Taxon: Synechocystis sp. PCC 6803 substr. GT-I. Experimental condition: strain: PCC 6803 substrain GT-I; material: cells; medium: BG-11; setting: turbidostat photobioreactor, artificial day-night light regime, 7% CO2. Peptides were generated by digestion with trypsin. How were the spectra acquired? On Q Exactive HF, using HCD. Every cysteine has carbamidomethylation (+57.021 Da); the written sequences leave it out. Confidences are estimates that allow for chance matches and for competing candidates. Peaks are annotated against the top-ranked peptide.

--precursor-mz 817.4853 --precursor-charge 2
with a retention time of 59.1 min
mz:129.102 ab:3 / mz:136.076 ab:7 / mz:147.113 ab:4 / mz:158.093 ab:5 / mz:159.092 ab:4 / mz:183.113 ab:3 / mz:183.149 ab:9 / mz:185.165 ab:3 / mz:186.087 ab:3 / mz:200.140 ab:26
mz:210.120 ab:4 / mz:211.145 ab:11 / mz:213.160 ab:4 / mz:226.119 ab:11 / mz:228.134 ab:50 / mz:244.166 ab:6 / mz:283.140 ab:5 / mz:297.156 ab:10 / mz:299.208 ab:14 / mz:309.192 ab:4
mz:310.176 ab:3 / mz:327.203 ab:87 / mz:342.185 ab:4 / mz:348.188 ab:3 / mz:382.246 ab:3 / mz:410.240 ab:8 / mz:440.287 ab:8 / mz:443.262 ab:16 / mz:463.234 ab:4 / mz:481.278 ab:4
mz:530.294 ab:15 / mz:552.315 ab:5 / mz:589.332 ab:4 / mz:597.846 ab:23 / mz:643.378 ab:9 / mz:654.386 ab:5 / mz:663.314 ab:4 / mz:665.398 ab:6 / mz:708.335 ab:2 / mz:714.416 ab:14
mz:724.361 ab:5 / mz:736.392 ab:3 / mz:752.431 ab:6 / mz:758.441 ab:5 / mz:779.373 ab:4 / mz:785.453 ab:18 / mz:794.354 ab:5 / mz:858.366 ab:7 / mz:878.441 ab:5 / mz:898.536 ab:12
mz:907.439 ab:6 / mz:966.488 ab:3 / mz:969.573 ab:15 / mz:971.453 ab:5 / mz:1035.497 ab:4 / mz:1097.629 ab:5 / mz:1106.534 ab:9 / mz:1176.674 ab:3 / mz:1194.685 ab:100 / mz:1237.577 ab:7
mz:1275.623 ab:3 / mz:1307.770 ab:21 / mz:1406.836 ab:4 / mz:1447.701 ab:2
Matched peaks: 147.11 [y1+] | 443.26 [y5+] | 530.29 [y6+] | 643.38 [y7+] | 714.42 [y8+] | 785.45 [y9+] | 898.54 [y10+] | 969.57 [y11+] | 1097.63 [y12+] | 1194.69 [y13+] | 597.85 [y13++] | 1307.77 [y14+] | 654.39 [y14++] | 1406.84 [y15+] | 228.13 [b2+] | 327.20 [b3+] | 440.29 [b4+] | 665.40 [b6+] | 129.10 [y1-H2O+] | 1176.67 [y13-H2O+] | 589.33 [y13-NH3++] | 309.19 [b3-H2O+] | 310.18 [b3-NH3+] | 200.14 [a2+] | 299.21 [a3+] | 183.15 [int(LP-CO)] | 185.17 [int(LV-CO)] | 211.15 [int(LP)] | 213.16 [int(LV)] | 226.12 [int(PQ)] | 297.16 [int(PQA)] | 410.24 [int(LPQA)] | 481.28 [int(PQALA)] | 552.32 [int(PQALAA)]
Call: NLVLPQALAALSPAGAK (confidence 0.99)
Chemical formula: C74H128N20O21; Matched intensity: 80%; Bonds covered: 12 of 16